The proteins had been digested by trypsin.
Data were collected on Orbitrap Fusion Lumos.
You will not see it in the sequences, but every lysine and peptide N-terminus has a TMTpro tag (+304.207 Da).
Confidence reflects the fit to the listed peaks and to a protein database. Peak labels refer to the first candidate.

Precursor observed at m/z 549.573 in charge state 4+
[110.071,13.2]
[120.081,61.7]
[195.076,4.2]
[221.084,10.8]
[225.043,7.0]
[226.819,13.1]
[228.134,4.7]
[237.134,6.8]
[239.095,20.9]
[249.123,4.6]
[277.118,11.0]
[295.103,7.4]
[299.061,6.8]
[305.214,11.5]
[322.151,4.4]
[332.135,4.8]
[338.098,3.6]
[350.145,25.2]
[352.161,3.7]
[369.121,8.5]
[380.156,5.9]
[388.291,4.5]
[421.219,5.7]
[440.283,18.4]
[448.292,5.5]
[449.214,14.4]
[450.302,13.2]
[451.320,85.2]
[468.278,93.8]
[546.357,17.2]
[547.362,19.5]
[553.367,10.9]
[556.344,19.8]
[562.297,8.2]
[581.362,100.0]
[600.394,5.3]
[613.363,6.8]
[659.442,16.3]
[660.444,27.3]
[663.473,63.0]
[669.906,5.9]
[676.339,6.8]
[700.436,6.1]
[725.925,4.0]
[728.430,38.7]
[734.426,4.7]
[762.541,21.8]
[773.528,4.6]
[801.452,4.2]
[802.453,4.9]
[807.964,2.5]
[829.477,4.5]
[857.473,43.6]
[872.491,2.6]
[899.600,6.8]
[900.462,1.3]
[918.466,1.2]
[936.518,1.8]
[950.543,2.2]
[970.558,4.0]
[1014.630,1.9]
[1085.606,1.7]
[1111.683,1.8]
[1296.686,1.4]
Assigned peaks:
imm. H 110.07
imm. F 120.08
internal-LN 228.13
internal-HV 237.13
internal-FE-CO 249.12
internal-FE 277.12
intact tag 305.21
internal-PDH 350.15
internal-DHV 352.16
a1 440.28
internal-PDHV 449.21
y5²⁺ 450.30
y1 451.32
b1 468.28
a2 553.37
y7²⁺ 556.34
internal-PDHVL 562.30
b2 581.36
y8²⁺ 613.36
y3 663.47
y9²⁺ 669.91
a3 700.44
b3 728.43
y10²⁺ 734.43
y4 762.54
y11²⁺ 807.96
a4 829.48
b4 857.47
y5 899.60
b5 970.56
y6 1014.63
y7 1111.68
b8 1296.69
Sequence: YIFELNPDHVLVK
Certainty: 0.99
Modifications: only the fixed ones; Share of listed intensity explained: 75%; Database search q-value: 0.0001; Observed mass: 2194.263 Da; Order not fixed by the main ion series: L11-V12